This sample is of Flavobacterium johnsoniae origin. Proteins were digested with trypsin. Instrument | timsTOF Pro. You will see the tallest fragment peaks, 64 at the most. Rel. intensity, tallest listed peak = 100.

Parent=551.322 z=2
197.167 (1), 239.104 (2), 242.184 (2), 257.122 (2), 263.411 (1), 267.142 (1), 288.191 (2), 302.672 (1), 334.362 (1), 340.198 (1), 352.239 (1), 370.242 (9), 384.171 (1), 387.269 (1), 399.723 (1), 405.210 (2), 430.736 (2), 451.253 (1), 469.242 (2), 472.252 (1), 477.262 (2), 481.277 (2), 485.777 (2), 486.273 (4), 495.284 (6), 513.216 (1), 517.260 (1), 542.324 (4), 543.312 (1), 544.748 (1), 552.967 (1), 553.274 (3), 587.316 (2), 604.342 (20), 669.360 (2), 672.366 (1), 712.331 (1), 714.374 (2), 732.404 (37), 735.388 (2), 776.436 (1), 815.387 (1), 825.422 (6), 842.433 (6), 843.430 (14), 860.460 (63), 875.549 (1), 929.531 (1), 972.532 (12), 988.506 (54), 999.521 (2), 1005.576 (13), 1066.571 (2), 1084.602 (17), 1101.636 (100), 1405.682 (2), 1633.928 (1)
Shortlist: {"IKQQTNTIR": "90%"}
Mods: none | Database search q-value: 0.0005 | Source protein: Uncharacterized protein (Fjoh_4288, A5FBW9) | Residues: 161-169 | Species: Flavobacterium johnsoniae | Neutral mass: 1100.629 Da | Stretches of unproven order: I1-K2, T5-R9
Peaks accounted for:
242.18 b(2)
302.67 y(5) 2+
352.24 b(3)-H2O
370.24 b(3)
430.74 y(7) 2+
481.28 b(4)-NH3
485.78 y(8)-H2O 2+
486.27 y(4)-NH3
542.32 p-H2O 2+
587.32 y(5)-NH3
604.34 y(5)
732.40 y(6)
842.43 y(7)-H2O
843.43 y(7)-NH3
860.46 y(7)
1101.64 p